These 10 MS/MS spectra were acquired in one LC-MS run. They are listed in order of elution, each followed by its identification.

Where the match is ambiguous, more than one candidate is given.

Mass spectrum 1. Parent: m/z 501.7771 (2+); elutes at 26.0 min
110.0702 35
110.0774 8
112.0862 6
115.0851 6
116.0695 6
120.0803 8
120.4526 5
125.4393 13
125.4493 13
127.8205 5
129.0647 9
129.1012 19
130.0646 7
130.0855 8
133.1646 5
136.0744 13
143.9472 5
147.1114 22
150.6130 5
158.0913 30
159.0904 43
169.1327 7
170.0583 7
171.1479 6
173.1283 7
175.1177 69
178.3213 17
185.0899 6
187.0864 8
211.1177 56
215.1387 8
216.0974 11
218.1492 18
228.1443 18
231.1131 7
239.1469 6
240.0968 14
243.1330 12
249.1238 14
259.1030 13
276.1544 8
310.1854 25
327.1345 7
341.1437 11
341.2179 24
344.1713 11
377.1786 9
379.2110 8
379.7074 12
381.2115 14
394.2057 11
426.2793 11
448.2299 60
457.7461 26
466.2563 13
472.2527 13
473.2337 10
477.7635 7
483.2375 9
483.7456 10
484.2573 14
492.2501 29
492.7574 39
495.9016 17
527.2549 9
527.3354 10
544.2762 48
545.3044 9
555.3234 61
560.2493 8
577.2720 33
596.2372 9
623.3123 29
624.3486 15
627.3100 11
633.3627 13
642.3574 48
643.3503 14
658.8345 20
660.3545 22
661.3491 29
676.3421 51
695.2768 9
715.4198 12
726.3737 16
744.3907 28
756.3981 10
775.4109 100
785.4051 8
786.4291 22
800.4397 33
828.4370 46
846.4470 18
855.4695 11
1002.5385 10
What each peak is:
- imm(R-NH3), 112.0862
- y1-NH3, 158.0913
- imm(W), 159.0904
- y1, 175.1177
- b2-NH3, 211.1177
- b2, 228.1443
- b3-NH3, 310.1854
- y2-NH3, 344.1713
- b4, 426.2793
- y3, 448.2299
- y7-NH3²⁺, 457.7461
- y7²⁺, 466.2563
- b5, 555.3234
- y4-NH3, 560.2493
- y4, 577.2720
- b6-H2O, 624.3486
- b6, 642.3574
- y5, 676.3421
- y6, 775.4109
- a7, 800.4397
- b7, 828.4370
Assignment: ARVVESWR, probability 0.99
Observed mass: 1001.540 Da

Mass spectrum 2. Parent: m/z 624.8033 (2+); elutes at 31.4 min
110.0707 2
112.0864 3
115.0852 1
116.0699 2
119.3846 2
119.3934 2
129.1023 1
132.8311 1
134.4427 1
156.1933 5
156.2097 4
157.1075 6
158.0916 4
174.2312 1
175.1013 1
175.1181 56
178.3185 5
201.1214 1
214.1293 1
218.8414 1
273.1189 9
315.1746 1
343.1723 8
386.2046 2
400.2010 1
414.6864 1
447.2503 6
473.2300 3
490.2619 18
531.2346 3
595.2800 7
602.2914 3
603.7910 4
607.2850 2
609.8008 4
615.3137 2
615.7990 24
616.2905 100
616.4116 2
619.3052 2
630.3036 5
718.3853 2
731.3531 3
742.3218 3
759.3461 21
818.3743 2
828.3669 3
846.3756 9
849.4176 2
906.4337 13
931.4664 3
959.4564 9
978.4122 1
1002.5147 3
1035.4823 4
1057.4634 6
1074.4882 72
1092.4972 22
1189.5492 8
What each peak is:
- imm(R-NH3), 112.0864
- y1-H2O, 157.1075
- y1-NH3, 158.0916
- y1, 175.1181
- SL internal, 201.1214
- b2, 214.1293
- y2-NH3, 273.1189
- a3, 315.1746
- b3, 343.1723
- y3-NH3, 386.2046
- b8-H2O²⁺, 414.6864
- y4-NH3, 473.2300
- y4, 490.2619
- b5, 531.2346
- prec-H2O²⁺, 615.7990
- prec-NH3²⁺, 616.2905
- y5, 619.3052
- b6, 630.3036
- a7, 731.3531
- b7-NH3, 742.3218
- b7, 759.3461
- b8-H2O, 828.3669
- b8, 846.3756
- y7, 849.4176
- y8, 906.4337
- a9, 931.4664
- b9, 959.4564
- y9, 1035.4823
- b10-NH3, 1057.4634
- b10, 1074.4882
- y10, 1092.4972
Assignment: RGEGMVESLDR, probability 0.99
Observed mass: 1247.592 Da

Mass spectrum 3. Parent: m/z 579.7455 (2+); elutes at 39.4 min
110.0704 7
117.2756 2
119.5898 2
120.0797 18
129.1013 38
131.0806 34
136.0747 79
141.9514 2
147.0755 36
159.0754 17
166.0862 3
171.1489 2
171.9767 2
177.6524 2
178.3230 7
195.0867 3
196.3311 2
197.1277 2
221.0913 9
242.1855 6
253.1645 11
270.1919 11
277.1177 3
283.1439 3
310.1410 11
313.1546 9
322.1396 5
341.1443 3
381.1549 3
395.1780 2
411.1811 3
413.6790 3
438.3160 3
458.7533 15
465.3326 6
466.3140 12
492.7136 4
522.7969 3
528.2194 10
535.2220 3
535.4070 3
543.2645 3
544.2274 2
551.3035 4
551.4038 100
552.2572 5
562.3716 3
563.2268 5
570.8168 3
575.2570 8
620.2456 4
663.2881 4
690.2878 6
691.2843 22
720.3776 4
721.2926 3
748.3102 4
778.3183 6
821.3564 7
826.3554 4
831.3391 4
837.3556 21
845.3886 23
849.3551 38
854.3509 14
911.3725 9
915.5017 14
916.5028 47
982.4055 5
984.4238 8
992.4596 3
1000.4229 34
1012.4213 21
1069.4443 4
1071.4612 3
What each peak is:
- imm(H), 110.0704
- imm(F), 120.0797
- a2, 131.0806
- imm(Y), 136.0747
- y2, 147.0755
- b2, 159.0754
- HG internal, 195.0867
- YG internal, 221.0913
- y3, 310.1410
- b3, 322.1396
- DHGA internal, 381.1549
- b10²⁺, 535.2220
- YFDH internal, 563.2268
- y6, 575.2570
- y7, 690.2878
- b6, 721.2926
- b7, 778.3183
- a8, 821.3564
- b8-H2O, 831.3391
- y8, 837.3556
- b8, 849.3551
- y9-H2O, 982.4055
- a9, 984.4238
- y9, 1000.4229
- b9, 1012.4213
- b10, 1069.4443
- y10, 1071.4612
Assignment: SAYFDHGAYGA, probability 0.99
Observed mass: 1157.476 Da

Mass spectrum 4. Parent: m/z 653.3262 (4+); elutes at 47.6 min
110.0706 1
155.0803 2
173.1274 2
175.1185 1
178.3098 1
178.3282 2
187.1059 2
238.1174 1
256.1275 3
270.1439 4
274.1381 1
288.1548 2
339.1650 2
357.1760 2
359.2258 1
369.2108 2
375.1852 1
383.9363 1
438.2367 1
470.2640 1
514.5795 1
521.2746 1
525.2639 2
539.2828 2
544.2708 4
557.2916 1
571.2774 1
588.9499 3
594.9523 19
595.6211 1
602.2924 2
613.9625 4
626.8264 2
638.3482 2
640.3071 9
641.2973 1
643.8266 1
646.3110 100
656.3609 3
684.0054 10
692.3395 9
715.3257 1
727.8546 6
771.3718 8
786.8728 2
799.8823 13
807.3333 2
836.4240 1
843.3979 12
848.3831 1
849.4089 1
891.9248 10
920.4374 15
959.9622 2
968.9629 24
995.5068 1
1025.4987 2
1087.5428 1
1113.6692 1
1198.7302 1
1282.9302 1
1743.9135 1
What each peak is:
- imm(H), 110.0706
- PG internal, 155.0803
- y1, 175.1185
- b2, 187.1059
- b3-H2O, 256.1275
- SSI-H2O internal, 270.1439
- b3, 274.1381
- SSI internal, 288.1548
- PGPS internal, 339.1650
- b4-H2O, 369.2108
- SSIS internal, 375.1852
- y16³⁺, 514.5795
- y5, 571.2774
- y19³⁺, 594.9523
- y20³⁺, 613.9625
- y21³⁺, 646.3110
- b7-H2O, 656.3609
- y22³⁺, 684.0054
- y14²⁺, 692.3395
- y7, 715.3257
- y15²⁺, 727.8546
- y16²⁺, 771.3718
- y17²⁺, 799.8823
- y18²⁺, 843.3979
- y19²⁺, 891.9248
- y20²⁺, 920.4374
- y21-H2O²⁺, 959.9622
- y21²⁺, 968.9629
- y11, 1025.4987
Assignment: VSSISSLPGPSGSAMARPGGVGSGAMHR, probability 0.99
Observed mass: 2609.276 Da

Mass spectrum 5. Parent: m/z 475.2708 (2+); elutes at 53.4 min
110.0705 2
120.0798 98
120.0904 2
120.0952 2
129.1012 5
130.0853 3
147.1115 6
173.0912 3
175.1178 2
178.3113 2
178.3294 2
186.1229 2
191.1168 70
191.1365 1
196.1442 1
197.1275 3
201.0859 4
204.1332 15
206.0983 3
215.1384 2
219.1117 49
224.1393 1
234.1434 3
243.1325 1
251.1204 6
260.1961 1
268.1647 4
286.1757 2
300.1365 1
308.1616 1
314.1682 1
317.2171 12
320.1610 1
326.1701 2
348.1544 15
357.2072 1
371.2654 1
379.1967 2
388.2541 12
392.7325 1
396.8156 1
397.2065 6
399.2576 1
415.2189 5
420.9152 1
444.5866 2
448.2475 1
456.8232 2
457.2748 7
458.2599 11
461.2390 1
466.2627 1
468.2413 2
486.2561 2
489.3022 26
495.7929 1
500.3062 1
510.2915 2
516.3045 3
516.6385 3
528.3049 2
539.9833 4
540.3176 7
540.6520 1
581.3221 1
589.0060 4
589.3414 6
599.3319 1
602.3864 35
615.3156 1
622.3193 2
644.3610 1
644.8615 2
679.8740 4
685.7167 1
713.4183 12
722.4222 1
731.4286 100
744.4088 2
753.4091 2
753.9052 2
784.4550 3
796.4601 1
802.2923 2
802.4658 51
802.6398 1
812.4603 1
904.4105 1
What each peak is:
- imm(F), 120.0798
- y1-H2O, 129.1012
- y1-NH3, 130.0853
- y1, 147.1115
- TA internal, 173.0912
- y2-H2O, 186.1229
- a2, 191.1168
- LT-H2O internal, 197.1275
- AE internal, 201.0859
- y2, 204.1332
- LT internal, 215.1384
- b2, 219.1117
- EL internal, 243.1325
- LTA-H2O internal, 268.1647
- LTA internal, 286.1757
- AEL internal, 314.1682
- y3, 317.2171
- a3, 320.1610
- b3, 348.1544
- y4, 388.2541
- y8-H2O²⁺, 392.7325
- LTAL internal, 399.2576
- AELT internal, 415.2189
- b4, 461.2390
- prec-H2O²⁺, 466.2627
- y5, 489.3022
- y6, 602.3864
- b6-H2O, 615.3156
- y7-H2O, 713.4183
- y7, 731.4286
- y8-H2O, 784.4550
- y8, 802.4658
Assignment: FAELTALGK, probability 0.99
Observed mass: 948.527 Da

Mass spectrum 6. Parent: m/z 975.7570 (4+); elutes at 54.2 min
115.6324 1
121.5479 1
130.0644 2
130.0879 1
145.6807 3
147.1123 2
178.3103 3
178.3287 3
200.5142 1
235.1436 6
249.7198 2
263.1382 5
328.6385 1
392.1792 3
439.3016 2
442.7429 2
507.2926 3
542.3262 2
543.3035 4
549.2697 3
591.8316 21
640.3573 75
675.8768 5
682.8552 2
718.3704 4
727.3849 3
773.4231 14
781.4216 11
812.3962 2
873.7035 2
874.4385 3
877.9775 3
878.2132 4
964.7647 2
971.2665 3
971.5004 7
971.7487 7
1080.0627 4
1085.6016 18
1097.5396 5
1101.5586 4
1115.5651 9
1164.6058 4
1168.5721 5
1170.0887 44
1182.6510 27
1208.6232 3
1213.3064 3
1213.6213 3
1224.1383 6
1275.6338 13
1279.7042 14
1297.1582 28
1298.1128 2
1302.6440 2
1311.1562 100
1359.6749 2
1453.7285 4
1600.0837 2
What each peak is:
- y1-NH3, 130.0879
- y1, 147.1123
- a2, 235.1436
- b2, 263.1382
- b3, 392.1792
- y8-NH3²⁺, 442.7429
- PPPSK internal, 507.2926
- y10²⁺, 543.3035
- y11²⁺, 591.8316
- y12²⁺, 640.3573
- y13²⁺, 675.8768
- b13-H2O²⁺, 682.8552
- b14-H2O²⁺, 718.3704
- b14²⁺, 727.3849
- y7, 773.4231
- y15²⁺, 781.4216
- b25³⁺, 874.4385
- prec-H2O⁴⁺, 971.2665
- b28³⁺, 971.5004
- y10, 1085.6016
- b22²⁺, 1170.0887
- y11, 1182.6510
- b11, 1208.6232
- y35³⁺, 1213.3064
- y23²⁺, 1224.1383
- b24²⁺, 1275.6338
- y12, 1279.7042
- b25-NH3²⁺, 1302.6440
- b25²⁺, 1311.1562
- b26²⁺, 1359.6749
- b14, 1453.7285
Assignment: VYEPPVRQPAASSAPFVRPSSDPNAPPPSKPPTMSLK, probability 0.90
Observed mass: 3898.999 Da

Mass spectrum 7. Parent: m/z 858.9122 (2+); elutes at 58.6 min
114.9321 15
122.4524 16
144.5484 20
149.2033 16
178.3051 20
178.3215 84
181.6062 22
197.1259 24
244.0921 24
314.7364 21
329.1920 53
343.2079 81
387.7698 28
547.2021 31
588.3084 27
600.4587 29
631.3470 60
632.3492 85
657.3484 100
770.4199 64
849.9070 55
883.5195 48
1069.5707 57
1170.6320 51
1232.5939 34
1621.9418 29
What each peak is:
- DQ internal, 244.0921
- y3, 343.2079
- b5, 547.2021
- y5, 657.3484
- y6, 770.4199
- prec-H2O²⁺, 849.9070
- y7, 883.5195
- y9, 1069.5707
- y10, 1170.6320
Assignment: STDQDTGELIWQPAR, probability 0.90
Observed mass: 1715.810 Da

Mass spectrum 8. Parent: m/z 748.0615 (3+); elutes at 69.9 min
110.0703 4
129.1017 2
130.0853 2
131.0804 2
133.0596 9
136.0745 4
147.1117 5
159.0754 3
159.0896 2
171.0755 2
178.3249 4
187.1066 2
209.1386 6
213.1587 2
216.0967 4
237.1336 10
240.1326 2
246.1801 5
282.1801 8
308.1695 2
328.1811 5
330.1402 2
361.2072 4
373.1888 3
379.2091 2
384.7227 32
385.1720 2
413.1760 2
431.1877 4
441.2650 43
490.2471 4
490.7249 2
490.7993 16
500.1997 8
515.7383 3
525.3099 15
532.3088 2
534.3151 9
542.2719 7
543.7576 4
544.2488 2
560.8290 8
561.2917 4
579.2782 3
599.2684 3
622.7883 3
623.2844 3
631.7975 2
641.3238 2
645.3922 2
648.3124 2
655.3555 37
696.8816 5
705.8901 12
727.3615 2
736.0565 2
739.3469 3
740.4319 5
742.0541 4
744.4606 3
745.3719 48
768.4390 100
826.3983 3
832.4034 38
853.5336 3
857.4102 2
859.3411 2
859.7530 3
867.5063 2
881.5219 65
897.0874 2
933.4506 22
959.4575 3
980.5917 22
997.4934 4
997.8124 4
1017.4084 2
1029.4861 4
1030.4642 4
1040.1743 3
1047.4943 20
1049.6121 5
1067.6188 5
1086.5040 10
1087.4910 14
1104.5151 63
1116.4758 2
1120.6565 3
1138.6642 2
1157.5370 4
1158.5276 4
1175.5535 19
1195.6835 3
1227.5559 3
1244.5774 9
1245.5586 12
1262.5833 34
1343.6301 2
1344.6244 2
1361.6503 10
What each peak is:
- imm(H), 110.0703
- y1-H2O, 129.1017
- y1-NH3, 130.0853
- SA-CO internal, 131.0804
- imm(Y), 136.0745
- y1, 147.1117
- SA internal, 159.0754
- VS internal, 187.1066
- a2, 209.1386
- LV internal, 213.1587
- NT internal, 216.0967
- b2, 237.1336
- y2, 246.1801
- b3, 308.1695
- b6²⁺, 328.1811
- SAGN internal, 330.1402
- y3, 361.2072
- y7²⁺, 373.1888
- b4, 379.2091
- b7²⁺, 384.7227
- PSAE internal, 385.1720
- b8²⁺, 441.2650
- y4, 490.2471
- b9²⁺, 490.7993
- PSAED internal, 500.1997
- y10-NH3²⁺, 515.7383
- b10-H2O²⁺, 525.3099
- b10²⁺, 534.3151
- b5, 542.2719
- y11-H2O²⁺, 543.7576
- y11-NH3²⁺, 544.2488
- b11-H2O²⁺, 560.8290
- y5, 561.2917
- y12-H2O²⁺, 579.2782
- PSAEDV internal, 599.2684
- y13-H2O²⁺, 622.7883
- y13-NH3²⁺, 623.2844
- y13²⁺, 631.7975
- y6, 648.3124
- b6, 655.3555
- b14-H2O²⁺, 696.8816
- b14²⁺, 705.8901
- y7-H2O, 727.3615
- prec-H2O³⁺, 742.0541
- y7, 745.3719
- b7, 768.4390
- y8, 832.4034
- a8, 853.5336
- b8, 881.5219
- y9, 933.4506
- b9, 980.5917
- y10-H2O, 1029.4861
- y10-NH3, 1030.4642
- y10, 1047.4943
- b10-H2O, 1049.6121
- b10, 1067.6188
- y11-H2O, 1086.5040
- y11-NH3, 1087.4910
- y11, 1104.5151
- b11-H2O, 1120.6565
- b11, 1138.6642
- y12-H2O, 1157.5370
- y12-NH3, 1158.5276
- y12, 1175.5535
- b12, 1195.6835
- y13-H2O, 1244.5774
- y13-NH3, 1245.5586
- y13, 1262.5833
- y14-H2O, 1343.6301
- y14-NH3, 1344.6244
- y14, 1361.6503
Assignment: HVAAYLLLVSAGNTSPSAEDVK, probability 0.99
Observed mass: 2241.163 Da

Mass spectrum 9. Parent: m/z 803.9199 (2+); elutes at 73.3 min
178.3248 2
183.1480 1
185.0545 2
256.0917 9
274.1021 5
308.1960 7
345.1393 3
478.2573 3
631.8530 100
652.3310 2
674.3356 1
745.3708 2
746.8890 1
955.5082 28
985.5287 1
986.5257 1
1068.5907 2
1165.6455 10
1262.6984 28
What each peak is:
- b2-H2O, 185.0545
- b3-H2O, 256.0917
- b3, 274.1021
- PPI internal, 308.1960
- b4, 345.1393
- y9²⁺, 478.2573
- y12²⁺, 631.8530
- b7, 652.3310
- y6, 674.3356
- y7, 745.3708
- y9, 955.5082
- y10, 1068.5907
- y11, 1165.6455
- y12, 1262.6984
Assignment: DSAAPPIPLAGQWGAR, probability 0.90
Observed mass: 1605.825 Da

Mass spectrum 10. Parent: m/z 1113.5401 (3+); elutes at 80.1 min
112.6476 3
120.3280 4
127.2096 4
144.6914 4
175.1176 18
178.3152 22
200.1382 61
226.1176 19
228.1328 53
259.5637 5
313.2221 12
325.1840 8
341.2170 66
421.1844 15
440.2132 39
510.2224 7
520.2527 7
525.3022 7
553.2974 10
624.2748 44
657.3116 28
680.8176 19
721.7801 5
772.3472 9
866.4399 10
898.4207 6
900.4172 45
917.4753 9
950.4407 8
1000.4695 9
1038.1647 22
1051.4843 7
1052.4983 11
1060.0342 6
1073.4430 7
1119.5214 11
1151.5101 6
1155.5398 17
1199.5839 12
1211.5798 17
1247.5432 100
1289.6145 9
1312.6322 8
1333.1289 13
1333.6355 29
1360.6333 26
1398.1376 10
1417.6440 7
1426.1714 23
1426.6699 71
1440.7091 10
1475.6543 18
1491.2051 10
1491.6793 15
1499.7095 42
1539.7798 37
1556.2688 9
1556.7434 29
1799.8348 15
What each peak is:
- y1, 175.1176
- a2, 200.1382
- PQ internal, 226.1176
- b2, 228.1328
- a3, 313.2221
- VPQ internal, 325.1840
- b3, 341.2170
- y3, 421.1844
- DVPQ internal, 440.2132
- y4, 520.2527
- PQVDL internal, 553.2974
- y10²⁺, 624.2748
- y5, 657.3116
- y11²⁺, 680.8176
- y6, 772.3472
- y15²⁺, 900.4172
- b9, 917.4753
- y19²⁺, 1119.5214
- y21²⁺, 1211.5798
- y10, 1247.5432
- y23²⁺, 1289.6145
- y24²⁺, 1333.1289
- y24²⁺ 13C, 1333.6355
- y11, 1360.6333
- y26-NH3²⁺, 1417.6440
- y26²⁺, 1426.1714
- y26²⁺ 13C, 1426.6699
- b14, 1440.7091
- y12, 1475.6543
- y27-NH3²⁺, 1491.2051
- y27²⁺, 1499.7095
- b15, 1539.7798
- y28²⁺, 1556.2688
- y15, 1799.8348
Assignment: NLLFGESGVLAHSDVPQVDLPSYQDHVMDR, probability 0.99
Observed mass: 3337.598 Da

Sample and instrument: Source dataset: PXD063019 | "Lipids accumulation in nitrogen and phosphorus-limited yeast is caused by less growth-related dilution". Organisms in this study: Yarrowia lipolytica and Rhodotorula toruloides. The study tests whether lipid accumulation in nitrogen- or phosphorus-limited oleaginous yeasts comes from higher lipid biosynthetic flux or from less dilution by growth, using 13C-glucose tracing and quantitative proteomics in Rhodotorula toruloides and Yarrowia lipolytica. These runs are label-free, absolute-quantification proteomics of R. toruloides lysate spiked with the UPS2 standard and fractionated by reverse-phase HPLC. The sample: strain: IFO0880; material: cells; method: label-free data-dependent acquisition, Orbitrap Fusion Lumos. Cleavage enzyme: trypsin. Fragmentation method: HCD.